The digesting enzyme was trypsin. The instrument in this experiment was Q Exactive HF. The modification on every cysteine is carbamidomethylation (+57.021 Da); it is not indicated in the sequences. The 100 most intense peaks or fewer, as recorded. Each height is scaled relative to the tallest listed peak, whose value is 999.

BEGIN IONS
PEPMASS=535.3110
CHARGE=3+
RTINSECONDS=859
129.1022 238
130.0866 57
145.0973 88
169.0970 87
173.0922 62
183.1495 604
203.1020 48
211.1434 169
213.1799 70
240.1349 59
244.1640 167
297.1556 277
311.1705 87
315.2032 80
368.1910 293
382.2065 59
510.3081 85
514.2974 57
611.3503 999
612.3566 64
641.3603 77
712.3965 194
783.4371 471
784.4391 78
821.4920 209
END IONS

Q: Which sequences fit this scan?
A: TTAKPAAAAPIPAQAPK
Certainty: high, 99%

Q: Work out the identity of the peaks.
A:
611.3503	y6
183.1495	internal PI-CO
783.4371	b9
368.1910	internal PAQA
297.1556	internal PAQ
129.1022	y1-H2O
821.4920	y8
712.3965	b8
211.1434	internal PI
244.1640	y2
145.0973	internal TA-CO
169.0970	internal PA
311.1705	internal PAAA
315.2032	y3
784.4391	b9 iso1
641.3603	b7
612.3566	y6 iso1
173.0922	internal TA
240.1349	internal PAA
382.2065	internal PAAAA
130.0866	y1-NH3
514.2974	y5
203.1020	b2

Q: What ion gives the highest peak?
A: mz=611.3503; ion=y6; description=the last 6 residues (PAQAPK), charge 1+

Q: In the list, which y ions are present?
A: y2, y3, y5, y6 and y8.

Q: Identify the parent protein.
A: Multifunctional oxoglutarate decarboxylase/oxoglutarate dehydrogenase thiamine pyrophosphate-binding subunit/dihydrolipoyllysine-residue succinyltransferase subunit (F6W70_06085, A0AAD3ZZE2, Microbacterium maritypicum), residues 84 to 100; it is shared, with other genes numbering 3.